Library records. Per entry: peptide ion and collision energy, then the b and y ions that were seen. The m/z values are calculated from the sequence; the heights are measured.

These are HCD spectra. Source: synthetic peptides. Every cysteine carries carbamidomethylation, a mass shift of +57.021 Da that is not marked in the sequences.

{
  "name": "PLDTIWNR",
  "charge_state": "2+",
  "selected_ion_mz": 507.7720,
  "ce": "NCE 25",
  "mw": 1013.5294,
  "peakList": {"175.119": [2, "y1"], "211.144": [34, "b2"], "289.162": [5, "y2"], "326.171": [20, "b3"], "427.219": [9, "b4"], "459.246": [1, "y7^2"], "475.241": [28, "y3"], "540.303": [6, "b5"], "588.325": [13, "y4"], "689.373": [22, "y5"], "726.382": [1, "b6"], "804.400": [100, "y6"], "840.425": [1, "b7"], "917.484": [30, "y7"]}
}

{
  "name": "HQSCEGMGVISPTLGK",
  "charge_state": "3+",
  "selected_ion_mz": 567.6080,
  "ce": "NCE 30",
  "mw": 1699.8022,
  "peakList": {"147.113": [5, "y1"], "204.134": [8, "y2"], "257.097": [1, "b4^2"], "258.163": [6, "y5^2"], "266.125": [8, "b2"], "301.679": [2, "y6^2"], "317.218": [10, "y3"], "321.619": [8, "b5^2"], "350.129": [13, "b6^2"], "353.157": [4, "b3"], "358.221": [6, "y7^2"], "415.650": [4, "b7^2"], "418.266": [5, "y4"], "444.160": [13, "b8^2"], "493.695": [1, "b9^2"], "513.187": [9, "b4"], "515.319": [54, "y5"], "602.351": [76, "y6"], "642.230": [9, "b5"], "699.252": [68, "b6"], "715.435": [100, "y7"], "814.503": [10, "y8"], "830.292": [19, "b7"], "871.525": [41, "y9"], "887.313": [81, "b8"], "986.382": [32, "b9"], "1002.565": [1, "y10"], "1059.587": [1, "y11"]}
}

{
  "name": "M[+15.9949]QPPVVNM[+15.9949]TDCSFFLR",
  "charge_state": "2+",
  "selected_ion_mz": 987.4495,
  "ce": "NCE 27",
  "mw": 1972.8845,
  "peakList": {"175.119": [2, "y1"], "276.101": [12, "b2"], "288.203": [1, "y2"], "373.154": [4, "b3"], "435.271": [1, "y3"], "470.207": [1, "b4"], "569.275": [3, "b5"], "582.340": [1, "y4"], "653.781": [1, "y10^2"], "668.344": [3, "b6"], "669.372": [1, "y5"], "703.316": [1, "y11^2"], "782.387": [1, "b7"], "801.376": [2, "y13^2"], "829.403": [3, "y6"], "849.903": [100, "y14^2"], "913.932": [1, "y15^2"], "929.422": [1, "b8"], "944.429": [1, "y7"], "1045.477": [2, "y8"], "1192.513": [1, "y9"], "1306.555": [5, "y10"], "1405.624": [5, "y11"], "1504.692": [1, "y12"], "1601.745": [3, "y13"], "1698.798": [6, "y14"]}
}